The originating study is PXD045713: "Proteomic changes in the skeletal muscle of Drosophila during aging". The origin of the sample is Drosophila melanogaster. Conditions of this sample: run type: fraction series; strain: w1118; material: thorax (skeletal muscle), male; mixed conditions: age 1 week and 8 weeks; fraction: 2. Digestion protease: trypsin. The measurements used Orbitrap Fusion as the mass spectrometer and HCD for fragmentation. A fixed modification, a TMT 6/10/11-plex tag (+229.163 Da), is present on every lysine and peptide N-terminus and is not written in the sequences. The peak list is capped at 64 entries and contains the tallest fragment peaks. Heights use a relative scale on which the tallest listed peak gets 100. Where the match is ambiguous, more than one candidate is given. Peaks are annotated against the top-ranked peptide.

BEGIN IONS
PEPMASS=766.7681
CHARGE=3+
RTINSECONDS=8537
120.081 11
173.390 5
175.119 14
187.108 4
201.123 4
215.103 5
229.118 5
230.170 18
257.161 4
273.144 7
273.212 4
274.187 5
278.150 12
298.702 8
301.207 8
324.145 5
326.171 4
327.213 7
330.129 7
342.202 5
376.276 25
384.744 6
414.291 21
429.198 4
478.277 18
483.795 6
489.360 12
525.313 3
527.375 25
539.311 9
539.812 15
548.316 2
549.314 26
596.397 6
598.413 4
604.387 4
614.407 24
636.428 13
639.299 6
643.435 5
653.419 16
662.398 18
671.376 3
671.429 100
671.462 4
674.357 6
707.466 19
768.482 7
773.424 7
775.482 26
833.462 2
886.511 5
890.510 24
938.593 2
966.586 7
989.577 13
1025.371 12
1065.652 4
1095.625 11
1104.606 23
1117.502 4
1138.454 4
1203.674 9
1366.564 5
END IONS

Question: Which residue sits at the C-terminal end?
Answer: Arginine, R.

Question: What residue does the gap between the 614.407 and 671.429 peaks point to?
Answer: Taking the difference yields 57.022, in agreement with glycine (G), residue mass 57.021.

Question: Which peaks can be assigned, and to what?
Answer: 120.081 is immonium F; 175.119 is y(1)+; 187.108 is int(VD-CO); 201.123 is int(LS); 215.103 is int(VD); 229.118 is int(EV); 230.170 is intact tag; 257.161 is y(2)-NH3+; 273.212 is a(1)+; 274.187 is y(2)+; 301.207 is b(1)+; 330.129 is int(DVD); 342.202 is int(DLI); 414.291 is b(2)+; 429.198 is int(VDVD); 478.277 is y(4)+; 527.375 is b(3)+; 549.314 is y(5)+; 596.397 is b(4)-H2O+; 614.407 is b(4)+; 639.299 is int(PPTEVD); 643.435 is a(5)+; 653.419 is b(5)-H2O+; 662.398 is y(6)+; 671.429 is b(5)+; 768.482 is b(6)+; 775.482 is y(7)+; 890.510 is y(8)+; 938.593 is a(8)+; 966.586 is b(8)+; 989.577 is y(9)+; 1095.625 is b(9)+; 1104.606 is y(10)+; 1203.674 is y(11)+

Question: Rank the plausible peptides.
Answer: {"ALLSGPPTEVDVDLIAGFVR": "99%"}

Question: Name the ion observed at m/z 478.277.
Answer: The identity of the m/z 478.277 peak is y(4)+: the last 4 residues (GFVR), charge 1+.

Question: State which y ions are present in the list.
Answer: y1, y2, y4, y5, y6, y7, y8, y9, y10 and y11.

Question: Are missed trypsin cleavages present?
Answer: No site was missed.

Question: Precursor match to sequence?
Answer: We calculate m/z 766.7684, so the error is -0.4 ppm.